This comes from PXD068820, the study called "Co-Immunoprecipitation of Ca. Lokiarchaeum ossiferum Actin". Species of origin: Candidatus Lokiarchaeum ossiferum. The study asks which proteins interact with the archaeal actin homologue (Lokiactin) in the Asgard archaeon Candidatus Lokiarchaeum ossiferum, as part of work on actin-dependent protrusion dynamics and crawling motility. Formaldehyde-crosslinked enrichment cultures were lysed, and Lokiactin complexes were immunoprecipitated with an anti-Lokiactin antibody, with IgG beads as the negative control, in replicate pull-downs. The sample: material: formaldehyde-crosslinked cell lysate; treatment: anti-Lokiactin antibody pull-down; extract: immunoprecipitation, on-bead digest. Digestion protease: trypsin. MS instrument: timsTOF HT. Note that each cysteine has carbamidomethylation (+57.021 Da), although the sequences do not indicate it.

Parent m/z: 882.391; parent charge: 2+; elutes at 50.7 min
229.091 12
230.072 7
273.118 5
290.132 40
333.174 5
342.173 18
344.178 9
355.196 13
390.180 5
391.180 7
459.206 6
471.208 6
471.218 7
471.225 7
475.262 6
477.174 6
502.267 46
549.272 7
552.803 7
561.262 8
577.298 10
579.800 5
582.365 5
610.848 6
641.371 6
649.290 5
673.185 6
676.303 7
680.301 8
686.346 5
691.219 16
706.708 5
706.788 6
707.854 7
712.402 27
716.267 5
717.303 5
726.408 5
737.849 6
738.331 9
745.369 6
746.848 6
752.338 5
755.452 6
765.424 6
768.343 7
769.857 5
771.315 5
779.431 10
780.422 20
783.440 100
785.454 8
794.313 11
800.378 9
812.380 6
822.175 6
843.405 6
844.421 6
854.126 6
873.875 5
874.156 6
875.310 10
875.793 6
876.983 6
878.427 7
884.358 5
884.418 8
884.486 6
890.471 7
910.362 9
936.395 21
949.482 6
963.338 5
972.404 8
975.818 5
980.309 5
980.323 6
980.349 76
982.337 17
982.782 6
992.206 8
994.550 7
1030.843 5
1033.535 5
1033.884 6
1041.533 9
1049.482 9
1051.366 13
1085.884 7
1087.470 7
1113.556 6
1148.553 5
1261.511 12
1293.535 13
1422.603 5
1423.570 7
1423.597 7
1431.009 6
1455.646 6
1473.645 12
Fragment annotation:
333.17 y3
577.30 y5
936.40 y8
1049.48 y9
1293.54 y11
1422.60 y12
768.34 y13++
229.09 b2
342.17 b3
471.22 b4
873.88 p-NH3++
1423.60 y12 M+1
Candidates:
1. NNLEDELDDELMADK (prob. 90%)
PTMs: none
Formula: C71H114N18O32S
Explained intensity: 12%
Backbone bonds with an ion: 7 of 14
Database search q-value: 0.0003
Taxon: Candidatus Lokiarchaeum
Stretches of unproven order: D5-E6, D8-E10, L11-M12, A13-K15